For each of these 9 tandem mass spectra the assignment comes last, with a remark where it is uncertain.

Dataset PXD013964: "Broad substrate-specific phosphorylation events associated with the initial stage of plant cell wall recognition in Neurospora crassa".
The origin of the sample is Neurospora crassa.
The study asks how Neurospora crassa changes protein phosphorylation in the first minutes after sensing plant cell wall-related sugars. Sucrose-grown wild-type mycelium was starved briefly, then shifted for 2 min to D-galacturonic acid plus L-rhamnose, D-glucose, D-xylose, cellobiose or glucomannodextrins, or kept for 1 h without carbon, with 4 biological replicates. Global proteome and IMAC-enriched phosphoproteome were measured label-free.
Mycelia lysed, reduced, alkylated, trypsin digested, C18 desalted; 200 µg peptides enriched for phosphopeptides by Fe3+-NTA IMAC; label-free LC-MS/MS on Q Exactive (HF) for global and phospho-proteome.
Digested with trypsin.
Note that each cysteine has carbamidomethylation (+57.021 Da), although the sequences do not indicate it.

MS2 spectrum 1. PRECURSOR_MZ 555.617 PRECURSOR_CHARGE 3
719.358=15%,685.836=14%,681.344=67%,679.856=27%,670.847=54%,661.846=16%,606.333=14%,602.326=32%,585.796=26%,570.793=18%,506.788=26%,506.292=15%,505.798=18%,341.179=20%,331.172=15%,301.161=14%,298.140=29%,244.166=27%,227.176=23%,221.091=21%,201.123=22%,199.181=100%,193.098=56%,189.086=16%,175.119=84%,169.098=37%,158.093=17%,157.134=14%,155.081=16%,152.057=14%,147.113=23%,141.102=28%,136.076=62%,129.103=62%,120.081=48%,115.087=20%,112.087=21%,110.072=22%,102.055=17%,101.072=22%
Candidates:
#1 LIEVTSPRS(+79.97)PSTAAR: 0.50
#2 LIEVTS(+79.97)PRSPSTAAR: 0.20
#3 LIEVT(+79.97)SPRSPSTAAR: 0.20
Source protein: Uncharacterized protein (NCU04661, Q7S3B3)
Labelled peaks (top candidate):
719.358=15% unknown,685.836=14% unknown,681.344=67% unknown,679.856=27% unknown,670.847=54% y13-98^2+,661.846=16% unknown,606.333=14% y12-98^2+,602.326=32% y6,585.796=26% unknown,570.793=18% unknown,506.788=26% unknown,506.292=15% unknown,505.798=18% unknown,341.179=20% unknown,331.172=15% unknown,301.161=14% unknown,298.140=29% unknown,244.166=27% unknown,227.176=23% b2,221.091=21% unknown,201.123=22% unknown,199.181=100% a2,193.098=56% unknown,189.086=16% unknown,175.119=84% y1,169.098=37% unknown,158.093=17% y1-17,157.134=14% unknown,155.081=16% unknown,152.057=14% unknown,147.113=23% unknown,141.102=28% unknown,136.076=62% unknown,129.103=62% unknown,120.081=48% unknown,115.087=20% unknown,112.087=21% immonium R-17,110.072=22% unknown,102.055=17% immonium E,101.072=22% unknown

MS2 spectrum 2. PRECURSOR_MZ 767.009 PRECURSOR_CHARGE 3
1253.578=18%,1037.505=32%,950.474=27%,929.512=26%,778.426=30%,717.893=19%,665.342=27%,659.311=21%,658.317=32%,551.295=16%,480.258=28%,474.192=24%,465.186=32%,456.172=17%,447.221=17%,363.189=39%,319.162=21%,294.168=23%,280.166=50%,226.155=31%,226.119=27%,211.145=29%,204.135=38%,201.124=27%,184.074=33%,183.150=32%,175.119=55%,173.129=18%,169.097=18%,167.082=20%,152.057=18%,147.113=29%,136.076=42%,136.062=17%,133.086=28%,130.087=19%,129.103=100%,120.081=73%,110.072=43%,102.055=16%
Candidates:
#1 RHS(+79.97)PSTSNVSESGDLNAGTFR: 0.90
Calculated monoisotopic mass: 2298.0026 Da | Source protein: mitogen-activated protein kinase (mik-1, V5ILP2)
Labelled peaks:
1253.578=18% y12,1037.505=32% y10,950.474=27% y9,929.512=26% unknown,778.426=30% y7,717.893=19% unknown,665.342=27% y6,659.311=21% unknown,658.317=32% unknown,551.295=16% y5,480.258=28% y4,474.192=24% b8^2+,465.186=32% b8-18^2+,456.172=17% unknown,447.221=17% unknown,363.189=39% b3-98,319.162=21% unknown,294.168=23% b2,280.166=50% unknown,226.155=31% unknown,226.119=27% unknown,211.145=29% unknown,204.135=38% unknown,201.124=27% unknown,184.074=33% unknown,183.150=32% unknown,175.119=55% y1,173.129=18% unknown,169.097=18% unknown,167.082=20% unknown,152.057=18% unknown,147.113=29% unknown,136.076=42% unknown,136.062=17% unknown,133.086=28% unknown,130.087=19% unknown,129.103=100% unknown,120.081=73% immonium F,110.072=43% immonium H,102.055=16% immonium E

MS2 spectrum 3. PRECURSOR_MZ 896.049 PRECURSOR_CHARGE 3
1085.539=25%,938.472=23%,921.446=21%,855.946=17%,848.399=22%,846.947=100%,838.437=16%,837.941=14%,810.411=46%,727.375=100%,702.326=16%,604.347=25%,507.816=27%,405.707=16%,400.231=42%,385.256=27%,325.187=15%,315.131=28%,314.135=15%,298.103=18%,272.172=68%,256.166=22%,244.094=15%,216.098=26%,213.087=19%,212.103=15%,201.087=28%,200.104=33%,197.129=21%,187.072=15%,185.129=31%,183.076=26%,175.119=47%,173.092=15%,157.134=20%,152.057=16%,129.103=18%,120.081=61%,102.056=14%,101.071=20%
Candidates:
#1 AQDPDTTMEGESQLFQT(+79.97)PTEQPR: 0.90
Calculated monoisotopic mass: 2685.1266 Da | Source protein: U3 snoRNA associated (NCU07551, Q7S2Z8)
Labelled peaks:
1085.539=25% y9-98,938.472=23% y8-98,921.446=21% unknown,855.946=17% unknown,848.399=22% unknown,846.947=100% unknown,838.437=16% unknown,837.941=14% unknown,810.411=46% y7-98,727.375=100% y6,702.326=16% unknown,604.347=25% unknown,507.816=27% unknown,405.707=16% y7-98^2+,400.231=42% y3,385.256=27% unknown,325.187=15% unknown,315.131=28% b3,314.135=15% internal PDT,298.103=18% b3-17,272.172=68% y2,256.166=22% unknown,244.094=15% internal QD,216.098=26% internal SQ,213.087=19% internal DP,212.103=15% unknown,201.087=28% unknown,200.104=33% b2,197.129=21% unknown,187.072=15% internal EG,185.129=31% unknown,183.076=26% b2-17,175.119=47% y1,173.092=15% unknown,157.134=20% unknown,152.057=16% unknown,129.103=18% unknown,120.081=61% immonium F,102.056=14% immonium E,101.071=20% immonium Q

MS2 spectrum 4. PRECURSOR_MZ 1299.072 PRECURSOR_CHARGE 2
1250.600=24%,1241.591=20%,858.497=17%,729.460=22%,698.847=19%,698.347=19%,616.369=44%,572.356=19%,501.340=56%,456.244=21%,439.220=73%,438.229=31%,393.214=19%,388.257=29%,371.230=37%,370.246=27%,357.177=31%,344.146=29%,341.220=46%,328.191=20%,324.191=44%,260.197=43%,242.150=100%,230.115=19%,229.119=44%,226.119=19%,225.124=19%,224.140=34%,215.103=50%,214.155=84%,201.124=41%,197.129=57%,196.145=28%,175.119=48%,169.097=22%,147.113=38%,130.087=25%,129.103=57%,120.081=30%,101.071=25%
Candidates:
#1 QLVDLDEDS(+79.97)EQEEEELDLQLK: 0.99
Calculated monoisotopic mass: 2596.1317 Da | Source protein: ATP-dependent RNA helicase (NCU09756, Q7S0W1)
Labelled peaks:
1250.600=24% unknown,1241.591=20% unknown,858.497=17% y7,729.460=22% y6,698.847=19% unknown,698.347=19% unknown,616.369=44% y5,572.356=19% unknown,501.340=56% y4,456.244=21% b4,439.220=73% b4-17,438.229=31% unknown,393.214=19% unknown,388.257=29% y3,371.230=37% y3-17,370.246=27% y3-18,357.177=31% internal DLQ,344.146=29% internal DLD,341.220=46% b3,328.191=20% unknown,324.191=44% b3-17,260.197=43% y2,242.150=100% b2,230.115=19% unknown,229.119=44% internal DL,226.119=19% unknown,225.124=19% b2-17,224.140=34% b2-18,215.103=50% internal VD,214.155=84% a2,201.124=41% internal DL-28,197.129=57% unknown,196.145=28% unknown,175.119=48% unknown,169.097=22% unknown,147.113=38% y1,130.087=25% y1-17,129.103=57% y1-18,120.081=30% unknown,101.071=25% a1

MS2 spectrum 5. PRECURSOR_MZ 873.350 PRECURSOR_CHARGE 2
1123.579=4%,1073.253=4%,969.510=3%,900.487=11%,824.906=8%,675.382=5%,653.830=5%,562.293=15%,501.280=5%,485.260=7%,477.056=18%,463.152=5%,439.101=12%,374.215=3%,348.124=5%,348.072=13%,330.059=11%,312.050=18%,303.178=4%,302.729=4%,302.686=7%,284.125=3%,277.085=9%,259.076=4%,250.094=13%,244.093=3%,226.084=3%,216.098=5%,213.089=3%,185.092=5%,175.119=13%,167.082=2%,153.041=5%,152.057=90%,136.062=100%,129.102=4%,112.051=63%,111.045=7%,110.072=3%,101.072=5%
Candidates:
#1 NEGS(+79.97)GPGS(+79.97)PQLSTAQR: 0.90
Calculated monoisotopic mass: 1744.6819 Da | Source protein: TATA element modulatory factor 1 TATA binding domain-containing protein (NCU02968, Q1K951)
Labelled peaks:
1123.579=4% y11-98,1073.253=4% unknown,969.510=3% y9-98,900.487=11% y8,824.906=8% unknown,675.382=5% y6,653.830=5% unknown,562.293=15% y5,501.280=5% unknown,485.260=7% y9-98^2+,477.056=18% unknown,463.152=5% unknown,439.101=12% unknown,374.215=3% y3,348.124=5% unknown,348.072=13% unknown,330.059=11% unknown,312.050=18% unknown,303.178=4% y2,302.729=4% unknown,302.686=7% unknown,284.125=3% unknown,277.085=9% unknown,259.076=4% unknown,250.094=13% unknown,244.093=3% b2,226.084=3% b2-18,216.098=5% a2,213.089=3% unknown,185.092=5% unknown,175.119=13% y1,167.082=2% unknown,153.041=5% unknown,152.057=90% unknown,136.062=100% unknown,129.102=4% unknown,112.051=63% unknown,111.045=7% unknown,110.072=3% unknown,101.072=5% immonium Q

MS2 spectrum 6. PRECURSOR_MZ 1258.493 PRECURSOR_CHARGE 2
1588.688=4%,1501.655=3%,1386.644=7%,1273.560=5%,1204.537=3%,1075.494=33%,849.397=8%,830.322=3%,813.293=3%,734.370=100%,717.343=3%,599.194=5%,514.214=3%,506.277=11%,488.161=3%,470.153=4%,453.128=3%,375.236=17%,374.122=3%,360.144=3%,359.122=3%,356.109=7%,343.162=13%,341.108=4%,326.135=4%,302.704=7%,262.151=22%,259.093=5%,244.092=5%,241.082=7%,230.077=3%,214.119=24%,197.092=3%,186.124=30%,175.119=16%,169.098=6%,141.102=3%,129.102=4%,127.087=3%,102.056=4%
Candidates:
#1 NVEEDNESDLS(+79.97)EPEDPMMLSR: 0.99
Calculated monoisotopic mass: 2514.9768 Da | Source protein: Zuotin (NCU03009, Q1K934)
Labelled peaks:
1588.688=4% y14-98,1501.655=3% unknown,1386.644=7% y12-98,1273.560=5% y11-98,1204.537=3% y10,1075.494=33% y9,849.397=8% y7,830.322=3% b7,813.293=3% b7-17,734.370=100% y6,717.343=3% y6-17,599.194=5% unknown,514.214=3% unknown,506.277=11% y4,488.161=3% internal EEDN,470.153=4% unknown,453.128=3% unknown,375.236=17% y3,374.122=3% internal EED,360.144=3% internal PMM,359.122=3% internal EDN,356.109=7% internal EED-18,343.162=13% b3,341.108=4% internal EDN-18,326.135=4% b3-17,302.704=7% unknown,262.151=22% y2,259.093=5% internal EE,244.092=5% internal NE,241.082=7% internal EE-18,230.077=3% internal DN,214.119=24% b2,197.092=3% b2-17,186.124=30% a2,175.119=16% y1,169.098=6% unknown,141.102=3% unknown,129.102=4% unknown,127.087=3% unknown,102.056=4% immonium E

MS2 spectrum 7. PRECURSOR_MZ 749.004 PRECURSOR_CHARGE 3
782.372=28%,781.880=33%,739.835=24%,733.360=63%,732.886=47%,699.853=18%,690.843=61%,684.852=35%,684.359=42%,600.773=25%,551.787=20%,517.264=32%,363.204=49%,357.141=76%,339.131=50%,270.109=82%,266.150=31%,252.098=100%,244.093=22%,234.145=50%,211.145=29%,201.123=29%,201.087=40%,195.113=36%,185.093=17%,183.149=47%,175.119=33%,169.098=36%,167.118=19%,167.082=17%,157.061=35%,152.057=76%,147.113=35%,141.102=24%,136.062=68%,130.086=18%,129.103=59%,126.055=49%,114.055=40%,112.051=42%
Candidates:
#1 (+42.01)-ASSSPLPPPAPPRS(+79.97)PS(+79.97)PSGEK: 0.80
#2 anything else: 0.20
Labelled peaks:
782.372=28% unknown,781.880=33% y15-98^2+,739.835=24% unknown,733.360=63% y14-98^2+,732.886=47% unknown,699.853=18% unknown,690.843=61% unknown,684.852=35% unknown,684.359=42% unknown,600.773=25% y11-98^2+,551.787=20% unknown,517.264=32% y5,363.204=49% internal PPPA,357.141=76% b4-18,339.131=50% unknown,270.109=82% b3-18,266.150=31% internal PPA,252.098=100% unknown,244.093=22% unknown,234.145=50% unknown,211.145=29% unknown,201.123=29% unknown,201.087=40% b2,195.113=36% unknown,185.093=17% unknown,183.149=47% unknown,175.119=33% unknown,169.098=36% unknown,167.118=19% unknown,167.082=17% unknown,157.061=35% unknown,152.057=76% unknown,147.113=35% y1,141.102=24% unknown,136.062=68% unknown,130.086=18% y1-17,129.103=59% y1-18,126.055=49% unknown,114.055=40% b1,112.051=42% unknown

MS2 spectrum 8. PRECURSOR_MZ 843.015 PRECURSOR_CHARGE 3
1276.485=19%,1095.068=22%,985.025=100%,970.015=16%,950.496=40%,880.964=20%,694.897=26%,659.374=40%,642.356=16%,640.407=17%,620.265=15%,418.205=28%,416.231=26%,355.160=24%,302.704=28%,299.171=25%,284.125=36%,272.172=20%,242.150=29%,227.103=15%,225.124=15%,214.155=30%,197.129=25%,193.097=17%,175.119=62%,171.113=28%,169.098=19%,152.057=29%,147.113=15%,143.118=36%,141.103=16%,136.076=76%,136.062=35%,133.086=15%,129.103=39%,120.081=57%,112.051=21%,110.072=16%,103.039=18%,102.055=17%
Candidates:
#1 AVEEGSLPADALLS(+79.97)DDDESDAGDR: 0.55
#2 anything else: 0.45
Labelled peaks:
1276.485=19% y12-98,1095.068=22% unknown,985.025=100% unknown,970.015=16% unknown,950.496=40% unknown,880.964=20% unknown,694.897=26% unknown,659.374=40% unknown,642.356=16% unknown,640.407=17% unknown,620.265=15% y6,418.205=28% y4,416.231=26% unknown,355.160=24% unknown,302.704=28% unknown,299.171=25% unknown,284.125=36% unknown,272.172=20% unknown,242.150=29% unknown,227.103=15% unknown,225.124=15% unknown,214.155=30% unknown,197.129=25% unknown,193.097=17% unknown,175.119=62% y1,171.113=28% b2,169.098=19% unknown,152.057=29% unknown,147.113=15% unknown,143.118=36% a2,141.103=16% unknown,136.076=76% unknown,136.062=35% unknown,133.086=15% unknown,129.103=39% unknown,120.081=57% unknown,112.051=21% unknown,110.072=16% unknown,103.039=18% unknown,102.055=17% immonium E

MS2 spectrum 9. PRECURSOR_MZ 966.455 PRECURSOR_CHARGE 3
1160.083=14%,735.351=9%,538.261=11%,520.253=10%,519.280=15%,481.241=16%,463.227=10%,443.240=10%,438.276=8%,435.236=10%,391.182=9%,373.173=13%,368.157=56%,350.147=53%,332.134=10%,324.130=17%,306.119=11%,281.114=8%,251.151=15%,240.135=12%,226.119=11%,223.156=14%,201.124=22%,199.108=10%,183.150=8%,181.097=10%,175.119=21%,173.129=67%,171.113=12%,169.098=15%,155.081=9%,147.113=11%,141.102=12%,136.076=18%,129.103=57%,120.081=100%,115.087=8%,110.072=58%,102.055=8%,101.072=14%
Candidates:
#1 ETHLGPLSSPFSRS(+79.97)PSTSTITDKEDK: 0.30
#2 ETHLGPLSS(+79.97)PFSRSPSTSTITDKEDK: 0.15
#3 ETHLGPLSSPFSRSPSTS(+79.97)TITDKEDK: 0.10
#4 ETHLGPLSSPFSRSPS(+79.97)TSTITDKEDK: 0.10
#5 anything else: 0.35
Labelled peaks (top candidate):
1160.083=14% y22-98^2+,735.351=9% y6,538.261=11% b5,520.253=10% b5-18,519.280=15% y4,481.241=16% b4,463.227=10% b4-18,443.240=10% unknown,438.276=8% unknown,435.236=10% unknown,391.182=9% y3,373.173=13% y3-18,368.157=56% b3,350.147=53% b3-18,332.134=10% unknown,324.130=17% unknown,306.119=11% unknown,281.114=8% unknown,251.151=15% internal HL,240.135=12% unknown,226.119=11% unknown,223.156=14% internal HL-28,201.124=22% internal LS,199.108=10% unknown,183.150=8% unknown,181.097=10% unknown,175.119=21% unknown,173.129=67% internal LS-28,171.113=12% internal LG,169.098=15% unknown,155.081=9% internal GP,147.113=11% y1,141.102=12% unknown,136.076=18% unknown,129.103=57% y1-18,120.081=100% immonium F,115.087=8% unknown,110.072=58% immonium H,102.055=8% a1,101.072=14% unknown